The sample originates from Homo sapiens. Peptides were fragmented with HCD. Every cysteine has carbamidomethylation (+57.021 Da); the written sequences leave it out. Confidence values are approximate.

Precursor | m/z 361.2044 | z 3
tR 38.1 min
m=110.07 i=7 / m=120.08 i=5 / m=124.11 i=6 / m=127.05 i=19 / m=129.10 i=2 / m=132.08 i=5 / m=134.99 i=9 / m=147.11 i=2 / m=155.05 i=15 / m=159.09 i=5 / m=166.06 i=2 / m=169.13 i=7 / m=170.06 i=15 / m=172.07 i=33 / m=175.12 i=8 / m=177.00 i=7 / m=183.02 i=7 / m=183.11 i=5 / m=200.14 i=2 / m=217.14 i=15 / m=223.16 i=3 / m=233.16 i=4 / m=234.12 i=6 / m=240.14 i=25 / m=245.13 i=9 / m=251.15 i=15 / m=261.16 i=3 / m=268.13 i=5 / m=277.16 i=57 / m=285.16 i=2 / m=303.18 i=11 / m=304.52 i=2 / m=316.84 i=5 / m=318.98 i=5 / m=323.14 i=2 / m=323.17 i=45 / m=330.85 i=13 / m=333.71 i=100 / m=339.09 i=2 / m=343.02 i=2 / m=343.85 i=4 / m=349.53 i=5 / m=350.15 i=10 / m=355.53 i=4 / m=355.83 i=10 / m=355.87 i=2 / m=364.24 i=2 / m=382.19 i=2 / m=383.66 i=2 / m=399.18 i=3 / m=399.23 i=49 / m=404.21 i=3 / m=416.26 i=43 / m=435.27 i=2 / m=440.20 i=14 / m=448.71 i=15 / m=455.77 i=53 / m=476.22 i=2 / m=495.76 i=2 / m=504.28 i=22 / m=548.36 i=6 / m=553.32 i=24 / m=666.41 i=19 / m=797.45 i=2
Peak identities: 333.71 is y5^2, 277.16 is y4^2, 455.77 is y7^2, 399.23 is y6^2, 416.26 is y3, 172.07 is b2, 553.32 is y4, 504.28 is y8-17^2, 666.41 is y5, 155.05 is b2-17, 251.15 is internal LH, 217.14 is internal LM-28, 303.18 is y2, 245.13 is internal LM, 175.12 is y1, 110.07 is imm H, 268.13 is b3-17, 355.53 is parent-17^3, 223.16 is internal LH-28, 364.24 is internal LHL, 285.16 is b3, 382.19 is internal MLH, 797.45 is y6
Proposed peptide: GNLMLHLQR
Probability: 0.99
Calculated mass: 1080.5862 Da
Precursor error: +4.7 ppm
Source protein: TNFAIP3-interacting protein 1 (TNIP1, Q15025)
Taxon: Homo sapiens
Precursor neutral mass: 1080.591 Da